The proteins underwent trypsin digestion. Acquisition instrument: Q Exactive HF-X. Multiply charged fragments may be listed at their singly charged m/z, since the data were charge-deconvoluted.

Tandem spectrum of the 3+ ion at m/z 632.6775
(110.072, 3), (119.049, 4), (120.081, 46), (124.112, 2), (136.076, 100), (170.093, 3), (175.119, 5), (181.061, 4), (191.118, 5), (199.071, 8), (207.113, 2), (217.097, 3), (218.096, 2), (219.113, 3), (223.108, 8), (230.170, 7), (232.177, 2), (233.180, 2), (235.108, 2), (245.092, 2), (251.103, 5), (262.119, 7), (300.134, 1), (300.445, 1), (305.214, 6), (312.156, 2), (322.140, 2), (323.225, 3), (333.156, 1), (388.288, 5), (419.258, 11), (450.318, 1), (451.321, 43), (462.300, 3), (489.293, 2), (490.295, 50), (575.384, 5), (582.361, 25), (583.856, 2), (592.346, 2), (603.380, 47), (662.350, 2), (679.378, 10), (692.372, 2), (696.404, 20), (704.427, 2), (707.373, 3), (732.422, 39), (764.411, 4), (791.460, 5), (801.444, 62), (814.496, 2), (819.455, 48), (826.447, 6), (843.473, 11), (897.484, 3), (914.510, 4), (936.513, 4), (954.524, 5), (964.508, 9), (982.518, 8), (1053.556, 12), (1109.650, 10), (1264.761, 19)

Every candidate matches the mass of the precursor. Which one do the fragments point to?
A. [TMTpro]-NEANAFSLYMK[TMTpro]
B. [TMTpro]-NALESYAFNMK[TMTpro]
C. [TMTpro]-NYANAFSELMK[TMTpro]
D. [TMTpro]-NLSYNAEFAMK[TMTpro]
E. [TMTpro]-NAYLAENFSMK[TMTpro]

B, i.e. [TMTpro]-NALESYAFNMK[TMTpro].

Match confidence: 99%
Annotated peaks: imm. F 120.081 | imm. Y 136.076 | AF-28 internal 191.118 | YA-28 internal 207.113 | AF internal 219.113 | SY-28 internal 223.108 | YA internal 235.108 | SY internal 251.103 | FN internal 262.119 | whole tag 305.214 | SYA internal 322.140 | AFN internal 333.156 | b1 419.258 | y1 451.321 | a2 462.300 | b2 490.295 | a3 575.384 | y2 582.361 | b3 603.380 | y3-17 679.378 | y3 696.404 | a4 704.427 | b4 732.422 | a5 791.460 | b5-18 801.444 | b5 819.455 | y4-17 826.447 | y4 843.473 | y5-17 897.484 | y5 914.510 | a6 954.524 | b6-18 964.508 | b6 982.518 | b7 1053.556